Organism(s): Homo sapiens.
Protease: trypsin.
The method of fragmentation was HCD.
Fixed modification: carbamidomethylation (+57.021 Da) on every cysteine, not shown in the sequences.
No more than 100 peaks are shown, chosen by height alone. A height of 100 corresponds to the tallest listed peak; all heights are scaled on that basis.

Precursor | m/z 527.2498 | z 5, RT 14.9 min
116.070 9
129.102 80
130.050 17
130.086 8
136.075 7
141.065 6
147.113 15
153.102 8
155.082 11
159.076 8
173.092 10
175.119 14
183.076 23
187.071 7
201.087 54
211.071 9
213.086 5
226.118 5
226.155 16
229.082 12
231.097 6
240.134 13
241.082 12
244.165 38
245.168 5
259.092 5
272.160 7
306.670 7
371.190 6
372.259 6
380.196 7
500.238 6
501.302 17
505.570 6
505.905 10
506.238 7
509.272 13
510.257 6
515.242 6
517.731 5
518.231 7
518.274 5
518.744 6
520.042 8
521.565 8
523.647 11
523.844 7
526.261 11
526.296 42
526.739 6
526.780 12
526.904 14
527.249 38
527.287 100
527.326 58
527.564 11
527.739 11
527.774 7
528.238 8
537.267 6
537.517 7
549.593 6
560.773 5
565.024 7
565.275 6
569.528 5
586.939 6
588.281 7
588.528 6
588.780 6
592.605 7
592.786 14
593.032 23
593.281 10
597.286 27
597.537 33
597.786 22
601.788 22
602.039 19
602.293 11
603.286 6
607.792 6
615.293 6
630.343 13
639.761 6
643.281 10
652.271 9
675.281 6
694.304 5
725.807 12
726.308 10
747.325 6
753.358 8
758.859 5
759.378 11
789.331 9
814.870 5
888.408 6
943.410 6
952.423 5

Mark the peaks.
129.102 is y1-H2O, 130.050 is a1, 130.086 is y1-NH3, 147.113 is y1, 201.087 is a2, 211.071 is b2-H2O, 226.155 is y2-H2O, 229.082 is b2, 244.165 is y2, 245.168 is y2 M+1, 306.670 is y5-H2O 2+, 371.190 is y6-H2O 2+, 372.259 is y3, 380.196 is y6 2+, 500.238 is y8-H2O 2+, 501.302 is y4, 523.647 is precursor-H2O 5+, 523.844 is precursor-NH3 5+, 527.249 is precursor 5+, 549.593 is y13 3+, 592.605 is y14 3+, 615.293 is b10 2+, 630.343 is y5, 759.378 is y6, 814.870 is y13-H2O 2+, 888.408 is y14 2+

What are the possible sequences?
[Acetyl]-DAEENKKEDKEKEEEEEEKPK
ID confidence: very strong, 99%
Runners-up: none found

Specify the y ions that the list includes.
y1, y2, y3, y4, y5, y6, y13 and y14.

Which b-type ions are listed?
b2 and b10.

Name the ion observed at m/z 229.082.
The signal at m/z 229.082 corresponds to b2, namely the first 2 residues (DA), charge 1+.